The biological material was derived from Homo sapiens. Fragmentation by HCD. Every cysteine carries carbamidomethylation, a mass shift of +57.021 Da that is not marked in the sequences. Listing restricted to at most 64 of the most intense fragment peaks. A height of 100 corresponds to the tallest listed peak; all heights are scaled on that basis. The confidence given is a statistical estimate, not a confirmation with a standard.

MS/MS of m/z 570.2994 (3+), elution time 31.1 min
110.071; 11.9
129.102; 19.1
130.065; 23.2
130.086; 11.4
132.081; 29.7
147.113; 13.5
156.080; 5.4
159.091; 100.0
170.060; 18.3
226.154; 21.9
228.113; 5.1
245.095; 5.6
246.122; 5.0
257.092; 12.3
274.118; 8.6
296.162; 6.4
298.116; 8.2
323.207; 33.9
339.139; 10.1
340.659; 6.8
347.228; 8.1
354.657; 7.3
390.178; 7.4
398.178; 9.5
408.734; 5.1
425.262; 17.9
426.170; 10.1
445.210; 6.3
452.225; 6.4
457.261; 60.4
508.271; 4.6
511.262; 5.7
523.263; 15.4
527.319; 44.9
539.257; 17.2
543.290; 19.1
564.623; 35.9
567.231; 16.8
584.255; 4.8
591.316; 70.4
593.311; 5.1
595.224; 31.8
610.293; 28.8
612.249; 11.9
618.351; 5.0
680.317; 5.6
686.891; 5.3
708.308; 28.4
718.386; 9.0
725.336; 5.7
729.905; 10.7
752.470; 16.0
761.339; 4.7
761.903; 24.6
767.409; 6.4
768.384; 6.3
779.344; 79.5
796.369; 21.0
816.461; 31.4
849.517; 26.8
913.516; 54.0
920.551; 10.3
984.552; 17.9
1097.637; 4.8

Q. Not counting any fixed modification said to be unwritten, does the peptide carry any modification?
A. Yes, this peptide has oxidation on M12.

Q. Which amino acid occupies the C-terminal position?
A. Lysine, K.

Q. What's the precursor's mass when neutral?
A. It comes to 1707.876 Da, via (m/z − 1.00728) × 3.

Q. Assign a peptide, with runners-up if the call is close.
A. WSSNHLAPPKPM(ox)SLK
Conf.: 0.99
Could also be: none in contention

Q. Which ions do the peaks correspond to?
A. y(1) (147.113), y(3) (347.228), y(5) (591.316), y(5)^2 (296.162), y(7) (816.461), y(7)^2 (408.734), y(8) (913.516), y(8)^2 (457.261), y(9) (984.552), y(10) (1097.637), y(13)^2 (718.386), y(14)^2 (761.903), y(14)^3 (508.271), b(2) (274.118), b(5) (612.249), b(6) (725.336), b(7) (796.369), y(1)-H2O (129.102), y(1)-NH3 (130.086), y(5)-CH4SO (527.319), y(8)-CH4SO (849.517), y(8)-CH4SO^2 (425.262), y(9)-CH4SO (920.551), y(14)-CH4SO^2 (729.905), b(5)-NH3 (595.224), b(5)-NH3^2 (298.116), b(6)-NH3 (708.308), b(6)-NH3^2 (354.657), b(7)-NH3 (779.344), b(7)-NH3^2 (390.178), a(2) (246.122), a(5) (584.255), precursor-NH3^3 (564.623), internal-PK (226.154), internal-PM(ox) (245.095), internal-PPK (323.207), internal-SNH (339.139), internal-SSNH (426.170), internal-PM(ox)SL (445.210), internal-SNHL (452.225), immonium H (110.071), immonium W (159.091)